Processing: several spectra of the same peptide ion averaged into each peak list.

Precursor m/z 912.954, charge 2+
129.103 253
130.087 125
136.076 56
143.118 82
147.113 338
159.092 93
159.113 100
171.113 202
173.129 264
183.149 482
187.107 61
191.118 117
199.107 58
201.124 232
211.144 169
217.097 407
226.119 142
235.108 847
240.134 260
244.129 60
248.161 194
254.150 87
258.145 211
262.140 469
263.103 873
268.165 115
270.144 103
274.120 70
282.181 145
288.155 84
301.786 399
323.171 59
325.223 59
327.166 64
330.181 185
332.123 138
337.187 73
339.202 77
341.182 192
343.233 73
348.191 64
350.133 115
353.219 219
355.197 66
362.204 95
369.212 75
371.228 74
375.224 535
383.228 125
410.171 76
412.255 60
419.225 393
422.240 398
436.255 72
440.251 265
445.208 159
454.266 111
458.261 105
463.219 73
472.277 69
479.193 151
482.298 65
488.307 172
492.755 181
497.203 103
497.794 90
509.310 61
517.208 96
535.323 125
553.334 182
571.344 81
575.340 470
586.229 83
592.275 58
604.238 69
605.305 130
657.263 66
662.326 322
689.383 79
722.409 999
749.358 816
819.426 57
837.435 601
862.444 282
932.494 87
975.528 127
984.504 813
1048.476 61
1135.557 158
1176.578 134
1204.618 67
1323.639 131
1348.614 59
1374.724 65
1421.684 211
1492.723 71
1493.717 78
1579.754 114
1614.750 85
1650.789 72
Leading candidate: PIGSFFTEQEAEQLTK, 90%
Mods: none
Chemical formula: C82H125N19O28
Theoretical neutral mass: 1823.8941 Da
Source protein: Carbamate kinase-like protein YqeA (yqeA, Q46807)
Position in protein: 128-143
Taxon: Escherichia coli
Explained peaks:
m/z 183.149: a2
m/z 147.113: y1
m/z 662.326: y11++
m/z 129.103: y1-H2O
m/z 248.161: y2
m/z 211.144: b2
m/z 1176.578: y10
m/z 1323.639: y11
m/z 130.087: y1-NH3
m/z 268.165: b3
m/z 1614.750: y14
m/z 689.383: y6
m/z 337.187: b4-H2O
m/z 343.233: y3-H2O
m/z 472.277: y4-NH3
m/z 355.197: b4

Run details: The specimen is from Escherichia coli. The data were collected using HCD fragmentation.